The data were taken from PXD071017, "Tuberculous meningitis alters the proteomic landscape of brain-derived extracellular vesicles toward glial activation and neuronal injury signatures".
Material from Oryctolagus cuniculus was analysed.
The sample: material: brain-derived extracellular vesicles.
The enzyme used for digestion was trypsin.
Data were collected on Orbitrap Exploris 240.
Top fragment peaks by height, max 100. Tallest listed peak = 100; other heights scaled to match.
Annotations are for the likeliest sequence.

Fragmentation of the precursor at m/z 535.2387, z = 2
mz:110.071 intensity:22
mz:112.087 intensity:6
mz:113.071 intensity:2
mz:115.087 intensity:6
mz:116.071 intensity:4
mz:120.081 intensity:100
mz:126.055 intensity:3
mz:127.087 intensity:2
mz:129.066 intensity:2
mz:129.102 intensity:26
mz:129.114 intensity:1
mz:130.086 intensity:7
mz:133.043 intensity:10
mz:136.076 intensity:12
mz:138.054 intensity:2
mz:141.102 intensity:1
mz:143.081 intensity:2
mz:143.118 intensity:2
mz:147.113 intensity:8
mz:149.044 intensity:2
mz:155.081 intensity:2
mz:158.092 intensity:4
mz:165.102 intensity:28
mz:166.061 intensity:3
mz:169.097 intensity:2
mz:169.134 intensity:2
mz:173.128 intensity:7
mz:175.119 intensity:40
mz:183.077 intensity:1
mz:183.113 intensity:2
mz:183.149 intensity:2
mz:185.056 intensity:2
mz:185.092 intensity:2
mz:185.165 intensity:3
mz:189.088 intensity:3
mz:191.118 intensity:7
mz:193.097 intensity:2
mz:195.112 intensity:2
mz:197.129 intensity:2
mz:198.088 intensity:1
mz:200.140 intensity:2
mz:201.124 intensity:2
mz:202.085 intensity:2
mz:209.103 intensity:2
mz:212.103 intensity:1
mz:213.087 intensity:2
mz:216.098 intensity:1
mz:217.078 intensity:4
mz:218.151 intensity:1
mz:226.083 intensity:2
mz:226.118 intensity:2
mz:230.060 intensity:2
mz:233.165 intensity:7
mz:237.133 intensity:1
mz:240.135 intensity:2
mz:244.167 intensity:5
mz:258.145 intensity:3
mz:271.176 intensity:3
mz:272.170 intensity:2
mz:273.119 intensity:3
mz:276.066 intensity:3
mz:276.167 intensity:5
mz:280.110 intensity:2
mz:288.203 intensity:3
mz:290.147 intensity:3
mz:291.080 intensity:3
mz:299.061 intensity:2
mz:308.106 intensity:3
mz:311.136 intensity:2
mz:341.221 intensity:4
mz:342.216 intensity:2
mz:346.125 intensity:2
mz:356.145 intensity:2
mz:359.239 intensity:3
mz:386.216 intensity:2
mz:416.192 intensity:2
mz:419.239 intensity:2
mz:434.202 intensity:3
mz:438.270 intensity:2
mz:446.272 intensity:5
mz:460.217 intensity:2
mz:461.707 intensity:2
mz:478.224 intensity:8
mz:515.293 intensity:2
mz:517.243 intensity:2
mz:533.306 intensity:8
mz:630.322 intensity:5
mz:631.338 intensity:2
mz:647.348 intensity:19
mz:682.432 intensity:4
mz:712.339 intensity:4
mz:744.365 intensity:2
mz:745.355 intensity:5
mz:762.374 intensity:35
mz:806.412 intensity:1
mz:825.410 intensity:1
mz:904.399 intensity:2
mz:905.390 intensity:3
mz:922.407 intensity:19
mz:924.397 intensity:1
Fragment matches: immonium R-NH3 (112.09), immonium F (120.08), immonium R (129.11), immonium C(cam) (133.04), y1-NH3+ (158.09), y1+ (175.12), internal NS (202.09), y2-NH3+ (271.18), internal C[+57.0215]D (276.07), a2+ (280.11), y2+ (288.20), b2+ (308.11), y3-NH3+ (342.22), y3+ (359.24), y4+ (446.27), y8++ (461.71), y5-H2O+ (515.29), y5+ (533.31), y6-NH3+ (630.32), y6+ (647.35), y7-H2O+ (744.37), y7-NH3+ (745.36), y7+ (762.37), y8-H2O+ (904.40), y8+ (922.41)
Leading candidate: FC[+57.0215]DNSSAIR, secure
Modifications: carbamidomethylation on C2 | Elemental formula: C43H68N14O16S | Monoisotopic mass: 1068.4658 Da | Share of listed intensity explained: 51% | Protein match: phosphoribosylformylglycinamidine synthase (PFAS, A0A5F9D1V0) | Position in protein: 298-306 | Species: Oryctolagus cuniculus | Measured neutral mass: 1068.463 Da | Residues whose order the peaks leave open: none